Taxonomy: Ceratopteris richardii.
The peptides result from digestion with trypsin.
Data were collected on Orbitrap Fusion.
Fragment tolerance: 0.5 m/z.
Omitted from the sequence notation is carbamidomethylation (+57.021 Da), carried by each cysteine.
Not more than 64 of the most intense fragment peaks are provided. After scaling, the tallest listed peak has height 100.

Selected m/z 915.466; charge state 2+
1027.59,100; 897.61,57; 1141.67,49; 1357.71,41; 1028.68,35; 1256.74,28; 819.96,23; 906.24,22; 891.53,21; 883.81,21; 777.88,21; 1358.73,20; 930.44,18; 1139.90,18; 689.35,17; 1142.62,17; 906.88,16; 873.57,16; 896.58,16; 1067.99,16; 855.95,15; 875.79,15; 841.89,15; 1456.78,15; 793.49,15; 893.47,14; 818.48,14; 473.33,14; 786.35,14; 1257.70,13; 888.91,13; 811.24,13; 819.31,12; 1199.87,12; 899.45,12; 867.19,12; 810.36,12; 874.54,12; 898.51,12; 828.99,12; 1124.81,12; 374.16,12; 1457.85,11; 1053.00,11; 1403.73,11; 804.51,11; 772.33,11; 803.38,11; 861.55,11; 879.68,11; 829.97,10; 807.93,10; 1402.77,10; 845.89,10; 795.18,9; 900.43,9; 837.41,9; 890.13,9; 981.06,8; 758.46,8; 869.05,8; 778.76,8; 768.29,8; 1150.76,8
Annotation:
772.33	y6
873.57	y7 +T
930.44	y8 +G
1027.59	y9 +P
1141.67	y10 +N
1256.74	y11 +D
1357.71	y12 +T
1456.78	y13 +V
793.49	y14(2+) +E
867.19	y15(2+) +F
374.16	b3 +PFE
473.33	b4 +V
689.35	b6 +TD
803.38	b7 +N
786.35	b7-NH3
1028.68	y9 isotope
1142.62	y10 isotope
1257.70	y11 isotope
1358.73	y12 isotope
1457.85	y13 isotope
Top hit: PFEVTDNPGTEEIILR
Estimated probability: 99%
PTMs: none
Formula: C81H128N20O28
Theoretical neutral mass: 1828.9207 Da
Intensity explained: 44%
Cleavages seen: 10 of 15
From protein: Mitochondrial glycoprotein (KP509_10G002400, A0A8T2TXS9)
Species: Ceratopteris richardii